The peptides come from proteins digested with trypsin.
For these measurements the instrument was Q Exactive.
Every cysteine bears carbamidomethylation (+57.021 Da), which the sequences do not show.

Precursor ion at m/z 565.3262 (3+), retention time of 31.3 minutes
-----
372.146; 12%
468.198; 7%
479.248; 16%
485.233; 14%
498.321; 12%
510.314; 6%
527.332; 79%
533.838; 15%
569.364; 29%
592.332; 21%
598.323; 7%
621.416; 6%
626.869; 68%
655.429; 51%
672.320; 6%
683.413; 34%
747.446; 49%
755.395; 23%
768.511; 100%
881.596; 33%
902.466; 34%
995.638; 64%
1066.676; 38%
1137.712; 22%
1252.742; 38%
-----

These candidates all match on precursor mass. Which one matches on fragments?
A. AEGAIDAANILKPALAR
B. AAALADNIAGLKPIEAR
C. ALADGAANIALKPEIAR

Final answer: A, AEGAIDAANILKPALAR.

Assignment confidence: confident
Annotation: 768.511 [y7] | 527.332 [y5] | 626.869 [y12++] | 995.638 [y9] | 655.429 [y6] | 747.446 [y15++] | 1252.742 [y12] | 1066.676 [y10] | 683.413 [y13++] | 881.596 [y8] | 569.364 [y11++] | 1137.712 [y11] | 533.838 [y10++] | 498.321 [y9++]